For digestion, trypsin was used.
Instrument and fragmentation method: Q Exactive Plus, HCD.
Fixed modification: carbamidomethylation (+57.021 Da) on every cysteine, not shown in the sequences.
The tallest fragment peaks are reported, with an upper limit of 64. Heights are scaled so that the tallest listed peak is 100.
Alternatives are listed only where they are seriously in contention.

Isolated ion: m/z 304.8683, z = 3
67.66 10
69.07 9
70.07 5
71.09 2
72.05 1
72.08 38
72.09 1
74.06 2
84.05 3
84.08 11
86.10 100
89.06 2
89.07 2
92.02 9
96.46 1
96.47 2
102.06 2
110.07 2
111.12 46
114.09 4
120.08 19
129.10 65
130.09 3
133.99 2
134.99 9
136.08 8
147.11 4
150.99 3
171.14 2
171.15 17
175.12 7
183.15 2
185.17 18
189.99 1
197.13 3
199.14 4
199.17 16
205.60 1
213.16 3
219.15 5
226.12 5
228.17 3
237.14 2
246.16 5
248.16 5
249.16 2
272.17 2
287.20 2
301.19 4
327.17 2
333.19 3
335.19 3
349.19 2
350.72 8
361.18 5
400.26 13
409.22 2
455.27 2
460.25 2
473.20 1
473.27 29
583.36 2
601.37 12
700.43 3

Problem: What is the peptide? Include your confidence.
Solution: IVVKPQTK
Reliability: 0.99
Other candidates: none close

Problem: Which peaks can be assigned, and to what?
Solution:
70.07: Imm-P
72.08: Imm-V
74.06: y1 2+
84.05: Imm-Q-NH3
84.08: Imm-K-NH3
86.10: Imm-L/I
129.10: y1-H2O
130.09: y1-NH3
147.11: y1
171.15: internal VV-CO
185.17: a2
199.14: internal VV
213.16: b2
226.12: internal PQ
228.17: internal VK
237.14: y4 2+
248.16: y2
301.19: y5 2+
327.17: internal PQT
350.72: y6 2+
400.26: y7 2+
455.27: y4-H2O
473.27: y4
583.36: y5-H2O
601.37: y5
700.43: y6

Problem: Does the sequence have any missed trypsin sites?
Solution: No site was missed.

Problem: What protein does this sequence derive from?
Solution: Phenylalanine--tRNA ligase beta subunit (WBGene00112170, A0A2A6B737, Pristionchus pacificus), residues 131 to 138.

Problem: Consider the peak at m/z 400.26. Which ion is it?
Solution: m/z: 400.26 | Ion: y7 2+ | Description: the last 7 residues (VVKPQTK), charge 2+